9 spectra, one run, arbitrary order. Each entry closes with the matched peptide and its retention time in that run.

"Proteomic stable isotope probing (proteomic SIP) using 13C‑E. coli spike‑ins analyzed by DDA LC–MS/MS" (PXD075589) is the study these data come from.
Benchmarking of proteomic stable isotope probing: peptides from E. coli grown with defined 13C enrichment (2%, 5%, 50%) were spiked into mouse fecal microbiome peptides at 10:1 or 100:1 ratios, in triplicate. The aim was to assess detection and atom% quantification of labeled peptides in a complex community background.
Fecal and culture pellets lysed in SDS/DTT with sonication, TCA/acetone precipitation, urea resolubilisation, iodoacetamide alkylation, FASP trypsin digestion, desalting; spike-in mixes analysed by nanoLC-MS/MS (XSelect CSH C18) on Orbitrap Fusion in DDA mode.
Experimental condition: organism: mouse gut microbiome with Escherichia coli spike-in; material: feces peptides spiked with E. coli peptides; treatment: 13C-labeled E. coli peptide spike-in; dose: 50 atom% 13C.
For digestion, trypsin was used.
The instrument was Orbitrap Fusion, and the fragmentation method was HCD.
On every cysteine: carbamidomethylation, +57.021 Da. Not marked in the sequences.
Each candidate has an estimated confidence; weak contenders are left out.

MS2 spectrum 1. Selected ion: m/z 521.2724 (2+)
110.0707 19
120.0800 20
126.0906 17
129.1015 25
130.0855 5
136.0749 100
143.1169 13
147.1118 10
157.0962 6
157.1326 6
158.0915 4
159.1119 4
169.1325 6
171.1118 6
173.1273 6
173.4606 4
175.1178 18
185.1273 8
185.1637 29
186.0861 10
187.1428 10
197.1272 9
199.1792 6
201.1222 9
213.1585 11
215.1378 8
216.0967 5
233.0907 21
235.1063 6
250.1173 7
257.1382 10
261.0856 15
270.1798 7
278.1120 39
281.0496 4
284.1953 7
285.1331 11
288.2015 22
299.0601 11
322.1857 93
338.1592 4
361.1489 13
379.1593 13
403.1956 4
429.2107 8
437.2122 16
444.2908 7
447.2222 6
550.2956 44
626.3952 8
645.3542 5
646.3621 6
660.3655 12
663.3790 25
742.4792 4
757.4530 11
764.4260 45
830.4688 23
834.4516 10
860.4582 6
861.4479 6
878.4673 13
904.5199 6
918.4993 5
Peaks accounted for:
120.0800 → imm F
136.0749 → imm Y
158.0915 → y1-17
175.1178 → y1
187.1428 → internal TI-28
197.1272 → internal TI-18
215.1378 → internal TI
216.0967 → internal NT
250.1173 → a2
261.0856 → b2-17
278.1120 → b2
322.1857 → y2
361.1489 → b3-18
379.1593 → b3
437.2122 → y3
550.2956 → y4
663.3790 → y5
764.4260 → y6
860.4582 → y7-18
861.4479 → y7-17
878.4673 → y7
Proposed sequence: YNTIIDFR 99%
Recorded at 44.4 min

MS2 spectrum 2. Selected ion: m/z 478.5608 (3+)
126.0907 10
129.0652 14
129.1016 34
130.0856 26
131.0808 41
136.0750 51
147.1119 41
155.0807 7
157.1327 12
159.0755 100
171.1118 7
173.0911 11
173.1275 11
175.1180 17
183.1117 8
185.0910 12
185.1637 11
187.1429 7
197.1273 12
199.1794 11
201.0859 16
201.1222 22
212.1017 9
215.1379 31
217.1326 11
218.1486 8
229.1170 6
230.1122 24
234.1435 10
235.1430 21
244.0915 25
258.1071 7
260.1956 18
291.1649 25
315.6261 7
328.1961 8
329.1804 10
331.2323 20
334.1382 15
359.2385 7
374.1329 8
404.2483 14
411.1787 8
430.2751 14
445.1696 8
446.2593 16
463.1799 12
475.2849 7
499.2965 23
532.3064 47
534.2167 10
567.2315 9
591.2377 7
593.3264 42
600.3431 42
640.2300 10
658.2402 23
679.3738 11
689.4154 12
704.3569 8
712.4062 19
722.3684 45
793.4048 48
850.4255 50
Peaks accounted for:
129.1016 → y1-18
130.0856 → y1-17
147.1119 → y1
234.1435 → y2
291.1649 → y3
404.2483 → y4
411.1787 → b3
475.2849 → y5
532.3064 → y6
640.2300 → b5-18
658.2402 → b5
679.3738 → y7
Proposed sequence: CIHSCPFGAIGSK 99%
Recorded at 22.2 min

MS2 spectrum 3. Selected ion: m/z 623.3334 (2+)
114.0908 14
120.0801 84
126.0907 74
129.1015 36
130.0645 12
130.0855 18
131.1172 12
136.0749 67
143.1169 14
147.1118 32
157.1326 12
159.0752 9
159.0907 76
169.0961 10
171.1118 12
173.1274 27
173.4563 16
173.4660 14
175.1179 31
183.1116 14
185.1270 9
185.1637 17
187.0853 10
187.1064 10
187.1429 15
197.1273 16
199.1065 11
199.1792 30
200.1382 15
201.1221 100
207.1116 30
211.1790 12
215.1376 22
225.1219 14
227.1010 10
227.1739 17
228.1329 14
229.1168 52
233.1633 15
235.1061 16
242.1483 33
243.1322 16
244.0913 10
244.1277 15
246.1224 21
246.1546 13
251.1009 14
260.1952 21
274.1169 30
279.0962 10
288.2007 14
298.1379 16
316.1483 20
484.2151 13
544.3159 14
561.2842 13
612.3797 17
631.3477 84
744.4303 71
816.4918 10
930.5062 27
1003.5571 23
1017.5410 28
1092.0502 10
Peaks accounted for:
159.0907 → imm W
175.1179 → y1
201.1221 → a2
229.1168 → b2
288.2007 → y2
298.1379 → b3-18
316.1483 → b3
484.2151 → b4-18
544.3159 → y5
631.3477 → y6
744.4303 → y7
930.5062 → y8
1017.5410 → y9
Proposed sequence: DLSWLSNAALR 99%
Recorded at 66.3 min

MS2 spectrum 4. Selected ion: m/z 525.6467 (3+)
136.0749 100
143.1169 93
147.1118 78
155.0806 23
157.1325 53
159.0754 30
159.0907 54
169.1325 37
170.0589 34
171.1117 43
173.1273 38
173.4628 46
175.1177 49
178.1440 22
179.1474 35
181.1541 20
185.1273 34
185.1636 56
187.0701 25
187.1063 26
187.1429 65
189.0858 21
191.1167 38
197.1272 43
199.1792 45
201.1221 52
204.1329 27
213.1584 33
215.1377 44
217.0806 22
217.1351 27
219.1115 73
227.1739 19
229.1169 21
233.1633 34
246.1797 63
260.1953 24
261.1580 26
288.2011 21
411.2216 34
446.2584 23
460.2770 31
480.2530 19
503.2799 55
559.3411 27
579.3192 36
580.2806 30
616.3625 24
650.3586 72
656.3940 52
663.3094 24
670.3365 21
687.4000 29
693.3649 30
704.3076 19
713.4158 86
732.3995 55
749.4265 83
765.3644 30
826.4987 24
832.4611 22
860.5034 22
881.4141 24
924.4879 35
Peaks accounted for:
147.1118 → y1
155.0806 → b2-18
246.1797 → y2
411.2216 → internal PVVD
460.2770 → y4
480.2530 → b5
559.3411 → y5
579.3192 → b6
650.3586 → b7
656.3940 → y6
713.4158 → y7
749.4265 → b8
826.4987 → y8
Proposed sequence: ATGHIVAVIGPVVDVK 99%
Recorded at 44.5 min

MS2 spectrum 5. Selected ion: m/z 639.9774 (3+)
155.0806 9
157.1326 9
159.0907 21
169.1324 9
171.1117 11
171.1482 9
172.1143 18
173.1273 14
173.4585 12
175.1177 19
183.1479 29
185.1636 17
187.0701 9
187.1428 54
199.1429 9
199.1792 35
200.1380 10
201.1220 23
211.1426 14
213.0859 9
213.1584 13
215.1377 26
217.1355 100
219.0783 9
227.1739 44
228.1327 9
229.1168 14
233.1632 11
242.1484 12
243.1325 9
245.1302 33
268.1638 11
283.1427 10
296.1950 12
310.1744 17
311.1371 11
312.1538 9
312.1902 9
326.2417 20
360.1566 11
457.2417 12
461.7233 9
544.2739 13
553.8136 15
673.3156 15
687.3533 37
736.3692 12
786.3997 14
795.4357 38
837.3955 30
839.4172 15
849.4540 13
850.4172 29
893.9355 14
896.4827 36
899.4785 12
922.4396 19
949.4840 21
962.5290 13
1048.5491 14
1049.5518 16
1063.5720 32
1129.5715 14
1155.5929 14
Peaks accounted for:
217.1355 → a2
245.1302 → b2
310.1744 → y2
360.1566 → b3
457.2417 → y3
544.2739 → y4
673.3156 → y5
786.3997 → y6
837.3955 → y14^2
893.9355 → y15^2
899.4785 → y7
1129.5715 → y9
Proposed sequence: MLDADDKTELIESFYK 99%
Recorded at 59.3 min

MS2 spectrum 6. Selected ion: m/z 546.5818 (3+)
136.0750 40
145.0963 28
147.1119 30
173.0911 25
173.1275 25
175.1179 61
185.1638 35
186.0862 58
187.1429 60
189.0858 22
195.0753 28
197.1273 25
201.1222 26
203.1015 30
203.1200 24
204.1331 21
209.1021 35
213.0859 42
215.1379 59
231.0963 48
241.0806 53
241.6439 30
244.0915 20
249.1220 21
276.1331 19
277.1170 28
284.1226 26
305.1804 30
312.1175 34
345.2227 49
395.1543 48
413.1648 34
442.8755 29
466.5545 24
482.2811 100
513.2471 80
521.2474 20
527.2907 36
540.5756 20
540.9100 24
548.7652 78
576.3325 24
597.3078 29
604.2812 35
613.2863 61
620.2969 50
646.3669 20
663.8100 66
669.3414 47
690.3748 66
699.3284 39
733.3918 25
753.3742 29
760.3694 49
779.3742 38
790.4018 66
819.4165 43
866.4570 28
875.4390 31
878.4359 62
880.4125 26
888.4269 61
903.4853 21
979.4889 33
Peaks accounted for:
136.0750 → imm Y
145.0963 → internal AT-28
173.0911 → internal AT
175.1179 → y1
203.1015 → internal TE-28
209.1021 → internal AH
213.0859 → a2
231.0963 → internal TE
241.0806 → b2
241.6439 → y4^2
284.1226 → a3
312.1175 → b3
345.2227 → y3
395.1543 → b4-18
413.1648 → b4
442.8755 → y11^3
466.5545 → y12^3
482.2811 → y4
513.2471 → y8^2
540.5756 → prec-18^3
540.9100 → prec-18^3 M+1
548.7652 → y9^2
597.3078 → y5
604.2812 → y10-18^2
613.2863 → y10^2
663.8100 → y11^2
699.3284 → y12^2
760.3694 → y6
888.4269 → y7
Proposed sequence: [Gln->pyro-Glu]-QEATEAHQYDHGLR 99%
Recorded at 17.6 min

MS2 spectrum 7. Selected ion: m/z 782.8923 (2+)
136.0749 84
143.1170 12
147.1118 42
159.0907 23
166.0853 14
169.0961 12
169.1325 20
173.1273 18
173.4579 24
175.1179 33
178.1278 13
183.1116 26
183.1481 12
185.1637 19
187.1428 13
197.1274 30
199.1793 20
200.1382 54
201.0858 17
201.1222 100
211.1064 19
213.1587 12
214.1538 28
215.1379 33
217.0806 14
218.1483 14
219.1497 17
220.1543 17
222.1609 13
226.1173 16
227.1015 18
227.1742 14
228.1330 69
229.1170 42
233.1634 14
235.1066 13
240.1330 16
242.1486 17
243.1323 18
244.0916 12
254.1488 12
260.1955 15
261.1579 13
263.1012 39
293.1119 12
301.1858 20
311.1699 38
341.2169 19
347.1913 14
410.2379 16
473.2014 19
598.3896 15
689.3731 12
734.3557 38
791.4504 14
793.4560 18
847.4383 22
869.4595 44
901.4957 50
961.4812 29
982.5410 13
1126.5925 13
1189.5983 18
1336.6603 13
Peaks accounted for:
147.1118 → y1
201.1222 → a2
211.1064 → b2-18
229.1170 → b2
260.1955 → y2
341.2169 → internal LNI
473.2014 → b4-18
734.3557 → y6
847.4383 → y7
961.4812 → y8
1189.5983 → y10
1336.6603 → y11
Proposed sequence: EVFDLNITEDELK 99%
Recorded at 65.6 min

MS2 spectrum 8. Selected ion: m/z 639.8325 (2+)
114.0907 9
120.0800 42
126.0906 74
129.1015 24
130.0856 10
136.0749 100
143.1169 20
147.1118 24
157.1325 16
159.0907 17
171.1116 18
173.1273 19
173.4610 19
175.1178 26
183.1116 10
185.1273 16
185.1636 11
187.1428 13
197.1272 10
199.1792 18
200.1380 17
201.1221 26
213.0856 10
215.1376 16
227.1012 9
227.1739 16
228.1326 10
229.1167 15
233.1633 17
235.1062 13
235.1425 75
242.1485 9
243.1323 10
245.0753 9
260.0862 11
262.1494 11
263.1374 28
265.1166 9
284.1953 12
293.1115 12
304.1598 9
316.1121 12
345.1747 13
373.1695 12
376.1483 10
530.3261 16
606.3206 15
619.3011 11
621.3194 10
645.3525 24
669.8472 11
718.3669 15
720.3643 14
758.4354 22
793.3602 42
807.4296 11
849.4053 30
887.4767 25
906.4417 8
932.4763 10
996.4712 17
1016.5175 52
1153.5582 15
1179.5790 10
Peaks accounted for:
136.0749 → imm Y
175.1178 → y1
235.1425 → a2
263.1374 → b2
304.1598 → y2
530.3261 → y4
645.3525 → y5
758.4354 → y6
887.4767 → y7
1016.5175 → y8
1179.5790 → y9
Proposed sequence: VYEELDLIER 99%
Recorded at 50.8 min

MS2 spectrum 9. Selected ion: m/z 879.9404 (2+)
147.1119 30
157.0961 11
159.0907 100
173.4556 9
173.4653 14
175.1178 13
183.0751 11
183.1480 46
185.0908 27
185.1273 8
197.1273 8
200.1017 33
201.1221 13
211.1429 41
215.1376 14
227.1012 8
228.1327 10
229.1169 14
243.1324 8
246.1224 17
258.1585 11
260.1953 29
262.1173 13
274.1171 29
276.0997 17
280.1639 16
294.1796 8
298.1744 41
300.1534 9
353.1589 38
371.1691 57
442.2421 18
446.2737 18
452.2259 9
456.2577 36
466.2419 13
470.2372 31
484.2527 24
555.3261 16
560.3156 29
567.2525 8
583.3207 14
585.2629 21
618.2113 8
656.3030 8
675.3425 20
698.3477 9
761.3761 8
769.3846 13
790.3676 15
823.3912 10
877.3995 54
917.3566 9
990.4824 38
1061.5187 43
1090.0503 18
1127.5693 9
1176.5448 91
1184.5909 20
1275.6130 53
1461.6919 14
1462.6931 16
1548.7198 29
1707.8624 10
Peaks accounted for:
147.1119 → y1
157.0961 → internal PS-28
159.0907 → imm W
183.1480 → a2
185.0908 → internal PS
185.1273 → internal AL
201.1221 → internal LS
211.1429 → b2
246.1224 → internal SW-28
260.1953 → y2
274.1171 → internal SW
280.1639 → b3-18
298.1744 → b3
300.1534 → internal DAL
353.1589 → internal PSW-18
371.1691 → internal PSW
446.2737 → y3
456.2577 → a4
466.2419 → b4-18
470.2372 → internal PSWV
484.2527 → b4
555.3261 → a5
560.3156 → y4
583.3207 → b5
585.2629 → internal PSWVD
656.3030 → internal PSWVDA
675.3425 → y5
698.3477 → b6
769.3846 → b7
790.3676 → y6
823.3912 → y14^2
877.3995 → y7
990.4824 → y8
1061.5187 → y9
1176.5448 → y10
1275.6130 → y11
1461.6919 → y12
1462.6931 → y12 M+1
1548.7198 → y13
Proposed sequence: LPSWVDALSDDNWLK 99%
Recorded at 77.5 min